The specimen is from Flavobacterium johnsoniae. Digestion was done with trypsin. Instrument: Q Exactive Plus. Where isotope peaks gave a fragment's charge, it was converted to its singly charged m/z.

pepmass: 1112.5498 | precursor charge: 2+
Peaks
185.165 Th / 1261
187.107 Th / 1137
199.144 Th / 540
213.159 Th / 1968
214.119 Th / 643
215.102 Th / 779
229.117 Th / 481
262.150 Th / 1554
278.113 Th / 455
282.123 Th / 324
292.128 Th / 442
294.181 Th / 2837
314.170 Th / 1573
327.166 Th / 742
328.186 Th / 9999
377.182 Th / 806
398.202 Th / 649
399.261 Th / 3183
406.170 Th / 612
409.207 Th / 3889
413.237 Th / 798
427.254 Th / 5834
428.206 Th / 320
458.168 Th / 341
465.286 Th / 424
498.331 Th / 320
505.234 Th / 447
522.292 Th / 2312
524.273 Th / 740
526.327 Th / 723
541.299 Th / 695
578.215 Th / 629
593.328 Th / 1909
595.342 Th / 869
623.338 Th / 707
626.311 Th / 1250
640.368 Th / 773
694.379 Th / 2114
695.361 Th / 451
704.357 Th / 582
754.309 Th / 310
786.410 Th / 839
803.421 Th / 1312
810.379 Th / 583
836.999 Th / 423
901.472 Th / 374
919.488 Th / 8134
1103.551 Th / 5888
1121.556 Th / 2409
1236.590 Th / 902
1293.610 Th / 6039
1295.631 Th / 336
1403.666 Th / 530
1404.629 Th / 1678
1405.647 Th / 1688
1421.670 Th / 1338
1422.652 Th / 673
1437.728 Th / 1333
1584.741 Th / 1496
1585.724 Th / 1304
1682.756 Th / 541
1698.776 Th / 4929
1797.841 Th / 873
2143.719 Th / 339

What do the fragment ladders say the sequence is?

Given a precursor m/z of 1112.5498 and a charge of 2+, the neutral mass equals 2223.085 Da.

From a start of water plus a proton (19.018), the y ions read from the C-terminal end:
y2 294.181: +275.163 = a gap that could be F + K
y3 409.207: +115.026 = D
y4 522.292: +113.085 = L/I
y5 593.328: +71.036 = A
y6 694.379: +101.051 = T
y8 919.488: +225.109 = a gap that could be P + Q
y 1121.556: +202.068 = a gap that could be A + M, or D + S
y 1236.590: +115.034 = D
y 1293.610: +57.020 = G
y 1421.670: +128.060 = Q
y 1584.741: +163.071 = Y
y 1698.776: +114.035 = N
y 1797.841: +99.065 = V
What remains between the final y ion and the whole peptide (MH+)? 426.25 = a gap that this step does not resolve

From a start of one proton (1.007), the b ions read from the N-terminal end:
b2 213.159: +212.152 = a gap that could be L/I + V
b3 328.186: +115.027 = D
b4 427.254: +99.068 = V
b5 526.327: +99.073 = V
b6 640.368: +114.041 = N
b7 803.421: +163.053 = Y

Sequence with mass gaps: <212.152>DVVNYQGD<202.068><225.109>TALD<275.163>. Leu and Ile weigh the same, so both are written L.

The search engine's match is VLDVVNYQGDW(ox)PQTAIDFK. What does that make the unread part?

- VL: calculated 212.152, observed 212.152
- W(ox): calculated 202.074, observed 202.068
- PQ: calculated 225.111, observed 225.109
- FK: calculated 275.163, observed 275.163
The whole peptide comes to 2223.085 Da, against 2223.085 measured.

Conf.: 0.90
Peak labels:
m/z 328.19: b3
m/z 919.49: y8
m/z 1293.61: y11
m/z 1103.55: b10
m/z 427.25: b4
m/z 1698.78: y14
m/z 409.21: y3
m/z 399.26: a4
m/z 294.18: y2
m/z 1121.56: y9
m/z 522.29: y4
m/z 694.38: y6
m/z 213.16: b2
m/z 593.33: y5
m/z 1404.63: y12-NH3
m/z 314.17: int(DVV)
m/z 1584.74: y13
m/z 1421.67: y12
m/z 803.42: b7
m/z 185.17: a2
m/z 626.31: int(PQTAID)
m/z 187.11: int(DV-CO)
m/z 1236.59: y10
m/z 1797.84: y15
m/z 786.41: b7-NH3
m/z 377.18: int(VNY)
m/z 215.10: int(DV)
m/z 640.37: b6
m/z 327.17: int(PQT)
m/z 526.33: b5
m/z 623.34: b6-NH3
m/z 398.20: int(PQTA)
m/z 214.12: int(VN)
m/z 406.17: int(NYQ)
m/z 199.14: int(VV)
m/z 1403.67: y12-H2O
m/z 229.12: int(LD)
m/z 278.11: int(NY)
m/z 292.13: int(YQ)
m/z 901.47: y8-H2O
m/z 498.33: a5